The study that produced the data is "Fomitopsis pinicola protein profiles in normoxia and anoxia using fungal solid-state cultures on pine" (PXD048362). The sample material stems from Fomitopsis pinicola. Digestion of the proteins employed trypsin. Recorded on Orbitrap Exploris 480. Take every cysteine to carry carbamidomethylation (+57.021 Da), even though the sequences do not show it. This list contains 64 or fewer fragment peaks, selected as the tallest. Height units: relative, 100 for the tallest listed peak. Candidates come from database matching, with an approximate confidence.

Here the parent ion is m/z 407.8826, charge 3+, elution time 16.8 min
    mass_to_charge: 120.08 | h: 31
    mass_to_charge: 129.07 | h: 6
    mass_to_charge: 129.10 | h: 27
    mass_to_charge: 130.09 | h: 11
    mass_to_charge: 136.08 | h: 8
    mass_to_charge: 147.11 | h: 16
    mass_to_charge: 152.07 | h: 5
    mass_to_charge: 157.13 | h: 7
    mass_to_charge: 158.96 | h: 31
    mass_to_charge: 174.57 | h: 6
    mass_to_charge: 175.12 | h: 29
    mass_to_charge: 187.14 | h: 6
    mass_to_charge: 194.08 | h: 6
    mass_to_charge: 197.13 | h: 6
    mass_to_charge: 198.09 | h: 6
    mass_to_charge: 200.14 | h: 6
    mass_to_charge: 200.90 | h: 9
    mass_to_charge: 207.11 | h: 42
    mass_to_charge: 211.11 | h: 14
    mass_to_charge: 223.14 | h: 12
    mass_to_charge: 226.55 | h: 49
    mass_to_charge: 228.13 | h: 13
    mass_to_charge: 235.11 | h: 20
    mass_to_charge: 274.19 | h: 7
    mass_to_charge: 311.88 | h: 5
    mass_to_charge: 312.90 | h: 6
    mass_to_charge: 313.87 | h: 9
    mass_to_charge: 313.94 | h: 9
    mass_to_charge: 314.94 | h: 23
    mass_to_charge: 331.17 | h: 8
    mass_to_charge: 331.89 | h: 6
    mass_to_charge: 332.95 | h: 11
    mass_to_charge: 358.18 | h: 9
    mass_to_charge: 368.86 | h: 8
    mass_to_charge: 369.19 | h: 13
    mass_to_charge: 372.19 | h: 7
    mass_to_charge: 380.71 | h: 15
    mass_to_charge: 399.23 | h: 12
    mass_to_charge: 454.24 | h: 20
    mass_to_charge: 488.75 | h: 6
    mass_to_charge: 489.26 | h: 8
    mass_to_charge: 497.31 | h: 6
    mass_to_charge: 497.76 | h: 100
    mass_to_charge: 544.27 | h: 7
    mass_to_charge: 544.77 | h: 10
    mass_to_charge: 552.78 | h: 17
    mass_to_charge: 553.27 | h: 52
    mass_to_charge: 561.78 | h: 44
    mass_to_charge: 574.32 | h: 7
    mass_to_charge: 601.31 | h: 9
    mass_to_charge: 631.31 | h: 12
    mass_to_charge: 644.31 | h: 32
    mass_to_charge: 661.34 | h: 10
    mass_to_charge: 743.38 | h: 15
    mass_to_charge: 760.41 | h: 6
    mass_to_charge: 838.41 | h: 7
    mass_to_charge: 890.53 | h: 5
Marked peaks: 175.12 = y(1), 223.14 = y(3) 2+, 661.34 = y(5), 331.17 = y(5) 2+, 760.41 = y(6), 380.71 = y(6) 2+, 454.24 = y(7) 2+, 497.76 = y(8) 2+, 561.78 = y(9) 2+, 228.13 = b(2), 644.31 = y(5)-NH3, 743.38 = y(6)-NH3, 488.75 = y(8)-H2O 2+, 552.78 = y(9)-H2O 2+, 553.27 = y(9)-NH3 2+, 211.11 = b(2)-NH3, 631.31 = b(6)-NH3, 200.14 = a(2), 207.11 = internal SF-CO, 235.11 = internal SF, 120.08 = immonium F
Leading candidate: VQSFVSENRR, 0.99
Modified residues: none | Monoisotopic mass: 1220.6262 Da | Precursor mass error: -0.2 ppm | Cleavages seen: 7 of 9 | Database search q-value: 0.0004 | From protein: TPR-like protein (DAEQUDRAFT_432604, A0A165NGL0) | Location: 14-23 | Residues whose order the peaks leave open: S6-E7, N8-R9